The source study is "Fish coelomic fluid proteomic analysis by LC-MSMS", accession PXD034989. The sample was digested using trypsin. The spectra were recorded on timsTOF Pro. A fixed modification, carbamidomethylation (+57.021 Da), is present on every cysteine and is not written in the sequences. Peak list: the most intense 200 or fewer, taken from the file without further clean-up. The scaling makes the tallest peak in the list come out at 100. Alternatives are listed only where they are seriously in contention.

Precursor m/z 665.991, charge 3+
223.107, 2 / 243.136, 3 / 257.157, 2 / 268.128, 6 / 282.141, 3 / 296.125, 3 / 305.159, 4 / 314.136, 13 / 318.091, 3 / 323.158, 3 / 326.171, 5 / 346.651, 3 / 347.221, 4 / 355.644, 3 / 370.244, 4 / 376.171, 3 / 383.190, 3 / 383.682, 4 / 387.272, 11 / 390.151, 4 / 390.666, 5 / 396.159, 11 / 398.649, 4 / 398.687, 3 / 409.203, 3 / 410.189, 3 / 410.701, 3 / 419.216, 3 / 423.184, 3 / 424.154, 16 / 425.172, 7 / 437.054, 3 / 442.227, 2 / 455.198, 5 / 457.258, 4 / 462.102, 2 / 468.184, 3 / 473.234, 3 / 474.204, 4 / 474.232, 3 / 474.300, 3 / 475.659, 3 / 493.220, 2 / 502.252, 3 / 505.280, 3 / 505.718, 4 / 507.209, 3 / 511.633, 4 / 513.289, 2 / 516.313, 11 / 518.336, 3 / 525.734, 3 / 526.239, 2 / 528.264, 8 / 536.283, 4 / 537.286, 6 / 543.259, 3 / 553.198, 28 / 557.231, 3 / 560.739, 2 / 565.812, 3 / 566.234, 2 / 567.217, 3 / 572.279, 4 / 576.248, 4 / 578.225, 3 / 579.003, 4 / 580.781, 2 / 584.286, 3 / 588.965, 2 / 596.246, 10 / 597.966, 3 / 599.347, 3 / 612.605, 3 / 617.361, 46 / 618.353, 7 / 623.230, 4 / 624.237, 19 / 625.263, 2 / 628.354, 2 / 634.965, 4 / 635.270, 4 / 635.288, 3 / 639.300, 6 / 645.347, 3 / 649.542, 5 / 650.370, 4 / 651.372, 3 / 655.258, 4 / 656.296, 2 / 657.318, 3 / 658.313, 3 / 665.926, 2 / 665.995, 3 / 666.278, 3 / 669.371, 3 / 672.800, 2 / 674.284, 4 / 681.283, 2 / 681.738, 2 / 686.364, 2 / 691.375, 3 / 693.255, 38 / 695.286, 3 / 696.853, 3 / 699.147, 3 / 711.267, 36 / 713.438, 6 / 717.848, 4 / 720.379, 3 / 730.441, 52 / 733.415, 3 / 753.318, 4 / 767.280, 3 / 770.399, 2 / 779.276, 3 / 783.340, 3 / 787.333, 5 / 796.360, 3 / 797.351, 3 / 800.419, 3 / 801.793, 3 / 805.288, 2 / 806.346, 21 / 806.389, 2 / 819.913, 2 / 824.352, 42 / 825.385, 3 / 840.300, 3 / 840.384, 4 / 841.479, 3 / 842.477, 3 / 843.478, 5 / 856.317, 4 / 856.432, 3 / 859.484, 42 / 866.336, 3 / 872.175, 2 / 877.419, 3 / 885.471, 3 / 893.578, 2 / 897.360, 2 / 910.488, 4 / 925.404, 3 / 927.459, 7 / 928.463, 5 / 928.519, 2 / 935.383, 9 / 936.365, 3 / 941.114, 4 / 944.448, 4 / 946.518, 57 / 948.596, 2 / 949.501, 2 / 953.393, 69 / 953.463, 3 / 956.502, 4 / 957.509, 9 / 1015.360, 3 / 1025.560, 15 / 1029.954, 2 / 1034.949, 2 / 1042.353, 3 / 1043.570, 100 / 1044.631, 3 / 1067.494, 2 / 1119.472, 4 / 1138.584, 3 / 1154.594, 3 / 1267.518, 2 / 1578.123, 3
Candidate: GNDHEASLEPSELTELVR
Estimated confidence: very high
Chemical formula: C83H134N24O33
Calculated monoisotopic mass: 1994.9545 Da
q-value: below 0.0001
Order not fixed by the main ion series: G1-H4, L16-R18
Interpreted peaks: y3 = 387.27; y4 = 516.31; y5 = 617.36; y6 = 730.44; y7 = 859.48; y8 = 946.52; y9 = 1043.57; b4 = 424.15; b5 = 553.20; b6 = 624.24; b7 = 711.27; b8 = 824.35; b9 = 953.39; y2-NH3 = 257.16; y3-NH3 = 370.24; y5-H2O = 599.35; y7-H2O = 841.48; y9-H2O = 1025.56; y9-H2O++ = 513.29; y10-H2O = 1154.59; b7-H2O = 693.26; b8-H2O = 806.35; b9-H2O = 935.38; b9-NH3 = 936.37; b11-H2O = 1119.47; a4 = 396.16; a8 = 796.36; a9 = 925.40; parent+++ = 666.00; internal-LE = 243.14; internal-EPS-H2O = 296.13; internal-EPS = 314.14; internal-PSELT = 528.26; y7-H2O 13C = 842.48